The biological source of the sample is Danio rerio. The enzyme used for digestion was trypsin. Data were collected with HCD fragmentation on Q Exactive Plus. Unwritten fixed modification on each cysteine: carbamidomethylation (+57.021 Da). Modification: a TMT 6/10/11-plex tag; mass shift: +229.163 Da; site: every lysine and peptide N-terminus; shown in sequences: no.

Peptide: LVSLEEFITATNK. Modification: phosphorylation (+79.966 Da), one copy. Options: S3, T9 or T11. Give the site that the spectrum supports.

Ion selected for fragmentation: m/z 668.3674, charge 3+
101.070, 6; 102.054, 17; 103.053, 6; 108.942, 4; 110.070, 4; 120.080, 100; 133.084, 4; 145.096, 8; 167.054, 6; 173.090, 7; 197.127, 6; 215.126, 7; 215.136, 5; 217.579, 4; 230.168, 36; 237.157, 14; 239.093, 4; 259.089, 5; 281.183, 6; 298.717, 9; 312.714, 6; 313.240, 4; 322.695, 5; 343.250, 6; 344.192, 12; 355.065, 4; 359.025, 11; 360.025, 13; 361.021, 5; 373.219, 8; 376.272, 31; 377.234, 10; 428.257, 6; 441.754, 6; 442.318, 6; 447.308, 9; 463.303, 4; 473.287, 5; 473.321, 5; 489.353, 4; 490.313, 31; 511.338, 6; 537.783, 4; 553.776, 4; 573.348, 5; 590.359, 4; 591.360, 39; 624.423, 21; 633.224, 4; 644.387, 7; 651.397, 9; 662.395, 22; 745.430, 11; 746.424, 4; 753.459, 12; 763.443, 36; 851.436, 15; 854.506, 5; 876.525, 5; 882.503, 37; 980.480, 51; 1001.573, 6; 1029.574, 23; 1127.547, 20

Localization to S3 is in line with y5 at 763.443, b6 at 980.480 and b7 at 1127.547; localization to T9 is not. The evidence from y3 at 591.360, y5 at 763.443 and b6 at 980.480 fits S3 and not T11. So it is S3: LVS(+79.97)LEEFITATNK.

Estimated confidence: almost certain, 99%
Assigned peaks:
| m/z | ion |
|---|---|
| 102.054 | Imm-E |
| 120.080 | Imm-F |
| 145.096 | int(TA-CO) |
| 173.090 | int(TA) |
| 197.127 | int(IT-H2O) |
| 215.136 | int(IT) |
| 230.168 | whole tag |
| 259.089 | int(EE) |
| 322.695 | y4-H2O²⁺ |
| 343.250 | b1 |
| 373.219 | y5-H2O²⁺ |
| 376.272 | y1 |
| 442.318 | b2 |
| 473.287 | y2-NH3 |
| 490.313 | y2 |
| 511.338 | b3-H3PO4 |
| 573.348 | y3-H2O |
| 591.360 | y3 |
| 624.423 | b4-H3PO4 |
| 644.387 | y4-H2O |
| 662.395 | y4 |
| 745.430 | y5-H2O |
| 746.424 | y5-NH3 |
| 753.459 | b5-H3PO4 |
| 763.443 | y5 |
| 851.436 | b5 |
| 876.525 | y6 |
| 882.503 | b6-H3PO4 |
| 980.480 | b6 |
| 1029.574 | b7-H3PO4 |
| 1127.547 | b7 |